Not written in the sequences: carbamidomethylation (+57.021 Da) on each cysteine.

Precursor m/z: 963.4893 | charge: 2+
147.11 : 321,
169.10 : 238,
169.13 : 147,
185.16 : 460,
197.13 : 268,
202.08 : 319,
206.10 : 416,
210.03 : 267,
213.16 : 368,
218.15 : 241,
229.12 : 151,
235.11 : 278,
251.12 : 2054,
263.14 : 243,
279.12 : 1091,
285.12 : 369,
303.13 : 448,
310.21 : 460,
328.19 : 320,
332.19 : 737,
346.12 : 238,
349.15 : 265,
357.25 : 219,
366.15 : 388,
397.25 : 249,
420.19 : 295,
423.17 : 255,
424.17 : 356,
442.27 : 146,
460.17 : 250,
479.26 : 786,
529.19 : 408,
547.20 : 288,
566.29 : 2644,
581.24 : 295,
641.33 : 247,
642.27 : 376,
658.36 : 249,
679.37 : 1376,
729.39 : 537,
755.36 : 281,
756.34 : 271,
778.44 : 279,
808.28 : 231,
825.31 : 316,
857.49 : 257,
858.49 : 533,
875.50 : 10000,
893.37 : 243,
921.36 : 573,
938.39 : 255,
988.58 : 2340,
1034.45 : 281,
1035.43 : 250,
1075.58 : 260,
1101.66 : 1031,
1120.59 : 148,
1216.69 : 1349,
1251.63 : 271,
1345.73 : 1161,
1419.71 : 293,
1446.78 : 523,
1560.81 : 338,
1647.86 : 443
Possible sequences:
1) MFSNTEDLLPVISFNAK (prob. 0.99)
Molecular formula: C87H136N20O27S; Theoretical neutral mass: 1924.9605 Da; Explained intensity: 83%; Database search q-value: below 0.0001; Taxon: Pseudomonas aeruginosa; Measured neutral mass: 1924.964 Da; Order taken from the database: M1-F2
Fragment assignments:
y1	147.11
int(PV-CO)	169.13
int(VI-CO)	185.16
int(PV)	197.13
int(SN)	202.08
int(VI)	213.16
y2	218.15
int(DL)	229.12
int(FS)	235.11
a2	251.12
b2	279.12
int(SNT-H2O)	285.12
int(SNT)	303.13
int(LPV)	310.21
y3	332.19
int(TED)	346.12
int(FSN)	349.15
b3	366.15
int(PVIS)	397.25
int(NTED)	460.17
y4	479.26
y5	566.29
b5	581.24
int(PVISFN)	658.36
y6	679.37
y7	778.44
b7-NH3	808.28
b7	825.31
y8-H2O	857.49
y8	875.50
b8-NH3	921.36
b8	938.39
y9	988.58
b9-NH3	1034.45
y10	1101.66
y11	1216.69
y12	1345.73
y13	1446.78
y14	1560.81
y15	1647.86

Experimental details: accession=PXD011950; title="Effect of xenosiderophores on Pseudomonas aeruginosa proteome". Sample source (organism): Pseudomonas aeruginosa PAO1. The protein sample was treated with trypsin for digestion. Source instrument: Q Exactive.